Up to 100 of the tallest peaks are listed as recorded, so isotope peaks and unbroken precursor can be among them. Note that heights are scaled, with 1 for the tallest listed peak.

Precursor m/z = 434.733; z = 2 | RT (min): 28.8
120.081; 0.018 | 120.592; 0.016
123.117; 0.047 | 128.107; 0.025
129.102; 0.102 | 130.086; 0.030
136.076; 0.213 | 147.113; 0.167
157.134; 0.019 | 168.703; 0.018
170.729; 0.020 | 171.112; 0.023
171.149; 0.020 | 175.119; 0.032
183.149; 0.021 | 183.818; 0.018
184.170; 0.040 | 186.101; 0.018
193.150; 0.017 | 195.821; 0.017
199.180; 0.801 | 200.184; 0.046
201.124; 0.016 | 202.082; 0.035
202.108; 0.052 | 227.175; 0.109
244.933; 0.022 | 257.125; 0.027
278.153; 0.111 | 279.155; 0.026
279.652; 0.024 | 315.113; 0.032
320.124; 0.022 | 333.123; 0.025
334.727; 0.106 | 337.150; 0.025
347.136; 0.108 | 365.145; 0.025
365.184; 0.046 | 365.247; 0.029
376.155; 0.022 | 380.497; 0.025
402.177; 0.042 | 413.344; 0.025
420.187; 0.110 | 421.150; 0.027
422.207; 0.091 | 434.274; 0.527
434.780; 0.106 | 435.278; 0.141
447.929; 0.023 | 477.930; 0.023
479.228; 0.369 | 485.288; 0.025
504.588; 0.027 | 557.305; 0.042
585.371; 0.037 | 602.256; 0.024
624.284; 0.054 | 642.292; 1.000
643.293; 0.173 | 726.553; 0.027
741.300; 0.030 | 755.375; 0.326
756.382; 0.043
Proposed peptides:
- ILYGGSMK (secure)
Calculated mass: 867.4524 Da; Explained intensity: 64%; Protein match: Triosephosphate isomerase (tpiA, A0A2K8UDZ5); Residues: 207-214; Taxon: Candidatus Thiodictyon; Order not shown by the fragments: none
Peaks accounted for: y1-H2O 129.102, y1-NH3 130.086, immonium Y 136.076, y1 147.113, a2 199.180, a2 M+1 200.184, internal GGS 202.082, b2 227.175, y2 278.153, y2 M+1 279.155, internal GGSM 333.123, internal YGGS 365.145, y3 365.184, y4 422.207, y5 479.228, y6-H2O 624.284, y6 642.292, y6 M+1 643.293, y7 755.375, y7 M+1 756.382

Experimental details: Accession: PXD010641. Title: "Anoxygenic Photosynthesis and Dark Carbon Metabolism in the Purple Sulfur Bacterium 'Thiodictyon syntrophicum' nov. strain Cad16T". Sample: Candidatus Thiodictyon syntrophicum str. Cad16. The sample: strain: Cad16T; genome: GCA_002813775.1; material: cells from in situ dialysis bag culture; medium: autotrophic Pfennig's medium II; setting: Lake Cadagno chemocline, in situ. The peptides result from digestion with trypsin. Spectra were recorded on Q Exactive using HCD fragmentation.